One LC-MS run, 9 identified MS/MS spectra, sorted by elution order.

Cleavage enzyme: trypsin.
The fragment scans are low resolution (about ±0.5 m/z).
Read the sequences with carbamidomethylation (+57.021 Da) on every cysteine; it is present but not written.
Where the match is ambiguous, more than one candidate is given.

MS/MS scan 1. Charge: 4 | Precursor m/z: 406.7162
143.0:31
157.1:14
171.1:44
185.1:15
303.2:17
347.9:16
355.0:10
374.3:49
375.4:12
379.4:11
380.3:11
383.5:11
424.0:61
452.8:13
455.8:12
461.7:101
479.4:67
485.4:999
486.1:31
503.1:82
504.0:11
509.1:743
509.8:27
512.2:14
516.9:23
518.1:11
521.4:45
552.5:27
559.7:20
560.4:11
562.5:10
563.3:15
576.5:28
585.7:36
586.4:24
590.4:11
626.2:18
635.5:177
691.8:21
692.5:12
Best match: VAAIVEHKDASEAQR
P(correct): 99%
Monoisotopic mass: 1622.8376 Da; Backbone bonds with an ion: 7 of 14; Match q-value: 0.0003
Marked peaks: 485.4 y(13)^3+; 509.1 y(14)^3+ or b(10)-H2O^2+; 635.5 y(11)^2+; 461.7 y(12)^3+; 503.1 y(4); 424.0 y(11)^3+; 374.3 y(3); 521.4 y(9)^2+; 171.1 b(2); 585.7 y(10)^2+; 486.1 y(4)-NH3; 143.0 a(2); 552.5 b(11)-H2O^2+; 691.8 y(12)^2+; 375.4 y(3) 13C; 504.0 y(4) 13C

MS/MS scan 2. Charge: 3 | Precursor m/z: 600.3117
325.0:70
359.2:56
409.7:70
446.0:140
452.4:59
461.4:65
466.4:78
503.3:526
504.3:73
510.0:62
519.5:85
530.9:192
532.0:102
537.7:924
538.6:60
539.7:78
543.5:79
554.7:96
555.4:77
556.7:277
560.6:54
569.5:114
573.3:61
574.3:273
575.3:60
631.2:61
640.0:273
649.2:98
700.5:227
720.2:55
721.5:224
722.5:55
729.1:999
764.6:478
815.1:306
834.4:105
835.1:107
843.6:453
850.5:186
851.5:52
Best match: IGTAGGNGHAIEFAGSAIR
P(correct): 99%
Monoisotopic mass: 1797.9122 Da; Backbone bonds with an ion: 10 of 18; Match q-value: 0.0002
Marked peaks: 729.1 y(15)^2+; 503.3 y(5); 764.6 y(16)^2+; 843.6 y(18)^2+; 815.1 y(17)^2+; 574.3 y(6); 640.0 b(14)-H2O^2+; 700.5 y(14)^2+; 721.5 y(7); 530.9 b(12)-H2O^2+; 850.5 y(8); 649.2 b(14)^2+; 466.4 b(11)-H2O^2+; 504.3 y(5) 13C; 409.7 b(10)-H2O^2+; 575.3 y(6) 13C; 359.2 y(3); 722.5 y(7) 13C; 851.5 y(8) 13C

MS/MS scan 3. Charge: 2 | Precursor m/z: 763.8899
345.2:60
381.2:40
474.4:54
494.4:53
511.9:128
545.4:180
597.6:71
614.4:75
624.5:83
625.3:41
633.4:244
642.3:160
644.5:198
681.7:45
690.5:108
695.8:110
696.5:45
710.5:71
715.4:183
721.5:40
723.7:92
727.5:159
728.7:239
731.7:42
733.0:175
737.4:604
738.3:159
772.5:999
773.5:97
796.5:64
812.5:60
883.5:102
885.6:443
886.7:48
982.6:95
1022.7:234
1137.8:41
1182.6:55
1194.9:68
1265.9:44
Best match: FNAGDHLGAVAEVAR
P(correct): 99%
Monoisotopic mass: 1525.7637 Da; Backbone bonds with an ion: 11 of 14; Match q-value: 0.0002
Marked peaks: 772.5 y(8); 737.4 b(7)-H2O; 885.6 y(9); 633.4 y(13)^2+; 1022.7 y(10); 644.5 y(6); 715.4 y(7); 545.4 y(5); 642.3 b(6); 738.3 b(7)-H2O 13C; 727.5 a(7); 511.9 y(10)^2+; 690.5 y(14)^2+; 883.5 b(9); 773.5 y(8) 13C; 982.6 b(10); 624.5 b(6)-H2O or y(13)-H2O^2+; 614.4 a(6); 812.5 b(8); 345.2 y(3); 1182.6 b(12); 474.4 y(4); 886.7 y(9) 13C; 1265.9 y(13); 1137.8 y(11)

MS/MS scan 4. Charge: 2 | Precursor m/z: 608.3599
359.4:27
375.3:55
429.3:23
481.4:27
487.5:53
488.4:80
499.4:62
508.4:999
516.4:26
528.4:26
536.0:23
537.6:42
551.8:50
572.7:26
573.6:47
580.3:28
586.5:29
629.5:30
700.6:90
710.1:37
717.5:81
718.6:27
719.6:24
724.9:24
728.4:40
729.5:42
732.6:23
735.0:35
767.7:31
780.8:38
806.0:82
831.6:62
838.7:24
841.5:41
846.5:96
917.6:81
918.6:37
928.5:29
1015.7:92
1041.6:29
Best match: ISPSMIVLVTR
P(correct): 99%
Monoisotopic mass: 1214.7057 Da; Backbone bonds with an ion: 7 of 10; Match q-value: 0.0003
Marked peaks: 508.4 y(9)^2+; 1015.7 y(9); 700.6 y(6); 488.4 y(4); 831.6 y(7); 375.3 y(3); 841.5 b(8); 728.4 b(7); 629.5 b(6); 1041.6 b(10); 516.4 b(5)

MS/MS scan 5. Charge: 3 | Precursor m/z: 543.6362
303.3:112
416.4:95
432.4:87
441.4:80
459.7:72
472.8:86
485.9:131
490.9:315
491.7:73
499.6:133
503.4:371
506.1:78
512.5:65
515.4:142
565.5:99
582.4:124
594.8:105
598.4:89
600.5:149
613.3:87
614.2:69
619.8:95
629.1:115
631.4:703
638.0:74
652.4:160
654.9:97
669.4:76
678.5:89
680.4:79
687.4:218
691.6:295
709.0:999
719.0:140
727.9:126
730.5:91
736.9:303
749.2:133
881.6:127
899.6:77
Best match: GVVVNIESTVQSIQR
P(correct): 99%
Monoisotopic mass: 1627.8893 Da; Backbone bonds with an ion: 10 of 14; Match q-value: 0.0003
Marked peaks: 631.4 y(5); 503.4 y(4); 490.9 b(10)-H2O^2+; 736.9 y(13)^2+; 687.4 y(12)^2+; 515.4 y(9)-H2O^2+; 719.0 b(14)-H2O^2+; 727.9 b(14)^2+ or y(13)-H2O^2+; 582.4 b(6); 303.3 y(2); 565.5 b(6)-NH3; 654.9 b(13)-H2O^2+; 416.4 y(3); 730.5 y(6); 678.5 y(12)-H2O^2+; 598.4 b(12)-H2O^2+; 899.6 b(9); 638.0 y(11)^2+; 459.7 y(8)^2+

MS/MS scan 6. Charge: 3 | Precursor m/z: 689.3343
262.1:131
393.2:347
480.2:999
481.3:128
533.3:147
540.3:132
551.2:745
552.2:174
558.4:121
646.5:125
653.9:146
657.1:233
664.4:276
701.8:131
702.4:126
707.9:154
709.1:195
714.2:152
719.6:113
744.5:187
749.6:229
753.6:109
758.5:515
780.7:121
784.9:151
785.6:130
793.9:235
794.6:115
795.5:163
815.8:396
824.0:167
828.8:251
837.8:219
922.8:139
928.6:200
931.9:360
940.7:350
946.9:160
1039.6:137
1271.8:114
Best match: SVNTGLDAALVDDMLASMSR
P(correct): 90%
Monoisotopic mass: 2064.9820 Da; Backbone bonds with an ion: 8 of 19; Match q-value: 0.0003
Marked peaks: 480.2 y(4); 551.2 y(5); 758.5 b(15)^2+ or b(8); 940.7 y(18)^2+; 393.2 y(3); 664.4 y(6); 793.9 b(16)^2+; 749.6 b(15)-H2O^2+; 837.8 b(17)^2+; 552.2 y(5) 13C; 824.0 y(16)-H2O^2+; 795.5 y(7); 946.9 b(19)^2+; 784.9 b(16)-H2O^2+; 533.3 y(5)-H2O; 701.8 b(14)^2+; 262.1 y(2); 481.3 y(4) 13C

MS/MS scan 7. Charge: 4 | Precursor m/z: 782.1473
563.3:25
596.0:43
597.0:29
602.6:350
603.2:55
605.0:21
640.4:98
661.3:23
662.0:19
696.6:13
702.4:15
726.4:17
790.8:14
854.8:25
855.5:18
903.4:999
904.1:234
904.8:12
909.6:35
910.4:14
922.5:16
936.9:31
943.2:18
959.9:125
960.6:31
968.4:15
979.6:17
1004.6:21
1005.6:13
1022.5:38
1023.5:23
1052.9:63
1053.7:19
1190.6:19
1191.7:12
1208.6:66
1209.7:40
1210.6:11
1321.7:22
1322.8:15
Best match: ATQVYDQDTWLPQETLDAVKDYVVSIK
P(correct): 90%
Monoisotopic mass: 3124.5605 Da; Backbone bonds with an ion: 6 of 26; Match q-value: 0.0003
Marked peaks: 903.4 y(16)^2+; 602.6 y(16)^3+; 959.9 y(17)^2+; 640.4 y(17)^3+; 1208.6 b(10); 1052.9 y(18)^2+; 1022.5 b(9); 909.6 y(23)^3+; 563.3 b(5); 854.8 y(15)^2+; 1023.5 b(9) 13C; 1321.7 b(11); 1004.6 b(9)-H2O; 1322.8 b(11) 13C; 1005.6 b(9)-H2O 13C

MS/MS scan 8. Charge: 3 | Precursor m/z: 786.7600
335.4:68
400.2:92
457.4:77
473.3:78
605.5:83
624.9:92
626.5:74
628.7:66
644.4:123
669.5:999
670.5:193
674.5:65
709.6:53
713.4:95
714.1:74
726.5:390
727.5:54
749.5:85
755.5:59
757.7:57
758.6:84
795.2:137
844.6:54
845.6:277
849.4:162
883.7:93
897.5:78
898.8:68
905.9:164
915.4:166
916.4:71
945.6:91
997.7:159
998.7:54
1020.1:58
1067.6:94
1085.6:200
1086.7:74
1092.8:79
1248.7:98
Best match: SGSADLLEAAGIYLNLTPVQVAR
P(correct): 90%
Monoisotopic mass: 2357.2591 Da; Backbone bonds with an ion: 10 of 22; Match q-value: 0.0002
Marked peaks: 669.5 y(6); 845.6 b(17)^2+; 1085.6 b(12); 670.5 y(6) 13C; 915.4 b(10); 997.7 y(9); 795.2 b(16)^2+; 644.4 b(7); 1248.7 b(13); 713.4 y(13)-H2O^2+; 1067.6 b(12)-H2O; 883.7 y(8); 624.9 b(13)^2+; 400.2 b(5)-H2O; 473.3 y(4); 897.5 b(10)-H2O; 1086.7 b(12) 13C; 626.5 b(7)-H2O; 916.4 b(10) 13C; 335.4 y(6)^2+; 755.5 b(8)-H2O; 844.6 b(9)

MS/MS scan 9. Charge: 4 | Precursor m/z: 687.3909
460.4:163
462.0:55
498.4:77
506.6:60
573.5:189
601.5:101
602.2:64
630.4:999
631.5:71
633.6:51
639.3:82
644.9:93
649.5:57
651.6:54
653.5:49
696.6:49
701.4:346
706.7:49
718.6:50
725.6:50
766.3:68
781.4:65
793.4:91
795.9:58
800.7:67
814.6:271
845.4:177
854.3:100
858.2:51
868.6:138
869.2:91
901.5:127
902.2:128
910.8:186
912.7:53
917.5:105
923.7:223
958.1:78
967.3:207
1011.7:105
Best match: IVATLGPASNSPEVLEQLILAGLDVAR
P(correct): 90%
Monoisotopic mass: 2745.5276 Da; Backbone bonds with an ion: 10 of 26; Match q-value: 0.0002
Marked peaks: 630.4 y(6); 701.4 y(7); 814.6 y(8); 967.3 b(19)^2+; 573.5 y(5); 910.8 b(18)^2+; 460.4 y(4); 868.6 y(16)^2+; 1011.7 b(11); 854.3 b(17)^2+; 958.1 b(19)-H2O^2+; 498.4 b(5); 631.5 y(6) 13C; 649.5 y(12)^2+; 725.6 b(15)^2+